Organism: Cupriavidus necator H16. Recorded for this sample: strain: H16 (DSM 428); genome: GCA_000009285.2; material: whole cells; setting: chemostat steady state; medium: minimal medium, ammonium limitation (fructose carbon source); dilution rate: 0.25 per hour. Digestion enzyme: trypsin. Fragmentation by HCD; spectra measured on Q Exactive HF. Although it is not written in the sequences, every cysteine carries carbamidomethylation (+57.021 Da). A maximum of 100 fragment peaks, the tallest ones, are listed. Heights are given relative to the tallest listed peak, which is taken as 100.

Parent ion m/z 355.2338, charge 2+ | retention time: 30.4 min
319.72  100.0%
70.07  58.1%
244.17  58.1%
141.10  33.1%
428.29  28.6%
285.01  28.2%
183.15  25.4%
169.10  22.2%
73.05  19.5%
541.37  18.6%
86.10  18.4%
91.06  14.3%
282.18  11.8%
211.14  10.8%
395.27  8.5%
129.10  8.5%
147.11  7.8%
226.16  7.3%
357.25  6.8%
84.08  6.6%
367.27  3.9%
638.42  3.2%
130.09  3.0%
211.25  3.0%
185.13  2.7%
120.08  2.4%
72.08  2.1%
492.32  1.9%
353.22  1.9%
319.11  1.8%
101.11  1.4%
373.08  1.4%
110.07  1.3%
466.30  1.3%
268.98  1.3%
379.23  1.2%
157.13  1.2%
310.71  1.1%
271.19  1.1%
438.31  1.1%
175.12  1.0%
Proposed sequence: APIALPK (confidence 99%)
Modified residues: none
Formula: C34H60N8O8
Mass error: -0.5 ppm
Share of listed intensity explained: 84%
Bonds covered: 6 of 6
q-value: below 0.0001
Species: Cupriavidus necator
Residues the ladder does not order: none
Peak annotations:
147.11 → y1
244.17 → y2
357.25 → y3
428.29 → y4
541.37 → y5
271.19 → y5++
638.42 → y6
319.72 → y6++
169.10 → b2
282.18 → b3
353.22 → b4
466.30 → b5
129.10 → y1-H2O
130.09 → y1-NH3
226.16 → y2-H2O
141.10 → a2
438.31 → a5
157.13 → internal IA-CO
183.15 → internal PI-CO
185.13 → internal IA
211.14 → internal PI
395.27 → internal PIAL
492.32 → internal PIALP
70.07 → Imm-P
84.08 → Imm-K-NH3
86.10 → Imm-L/I
101.11 → Imm-K